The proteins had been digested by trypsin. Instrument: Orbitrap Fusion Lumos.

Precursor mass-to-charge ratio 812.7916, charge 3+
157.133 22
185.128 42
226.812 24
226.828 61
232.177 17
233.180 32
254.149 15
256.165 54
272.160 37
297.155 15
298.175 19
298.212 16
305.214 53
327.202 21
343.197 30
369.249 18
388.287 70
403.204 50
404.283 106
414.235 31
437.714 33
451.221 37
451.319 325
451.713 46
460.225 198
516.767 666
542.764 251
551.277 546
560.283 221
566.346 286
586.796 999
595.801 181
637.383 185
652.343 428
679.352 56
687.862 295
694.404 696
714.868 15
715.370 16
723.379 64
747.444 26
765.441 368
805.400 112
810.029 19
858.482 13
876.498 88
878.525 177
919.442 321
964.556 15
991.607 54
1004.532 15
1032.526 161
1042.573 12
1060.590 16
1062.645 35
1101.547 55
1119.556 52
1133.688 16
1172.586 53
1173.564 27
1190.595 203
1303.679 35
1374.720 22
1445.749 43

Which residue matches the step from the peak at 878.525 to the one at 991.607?
The distance between the peaks is 113.082, which fits the residue mass of leucine or isoleucine (L/I), 113.084.

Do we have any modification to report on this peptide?
Yep: a TMTpro tag on the N-terminus and a TMTpro tag on K19.

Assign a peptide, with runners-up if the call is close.
(tmtpro)-VGDNDNLSALAAILAGADK(tmtpro)
Est. probability: 0.99

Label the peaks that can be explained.
* 157.133 = int AL-CO
* 185.128 = int AL
* 254.149 = int LSA-H2O
* 256.165 = int ALA
* 272.160 = int LSA
* 298.212 = int AIL
* 305.214 = intact tag
* 327.202 = int ALAA
* 343.197 = int SALA
* 369.249 = int LAAI
* 404.283 = b1
* 451.319 = y1
* 566.346 = y2
* 637.383 = y3
* 694.404 = y4
* 765.441 = y5
* 805.400 = b5
* 878.525 = y6
* 919.442 = b6
* 991.607 = y7
* 1004.532 = a7
* 1032.526 = b7
* 1062.645 = y8
* 1101.547 = b8-H2O
* 1119.556 = b8
* 1133.688 = y9
* 1172.586 = b9-H2O
* 1173.564 = b9-NH3
* 1190.595 = b9
* 1303.679 = b10
* 1374.720 = b11
* 1445.749 = b12

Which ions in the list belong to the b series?
b1, b5, b6, b7, b8, b9, b10, b11 and b12.

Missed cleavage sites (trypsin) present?
The peptide contains none.

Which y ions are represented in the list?
y1, y2, y3, y4, y5, y6, y7, y8 and y9.

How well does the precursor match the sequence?
The error is +0.5 ppm relative to the theoretical m/z of 812.7912.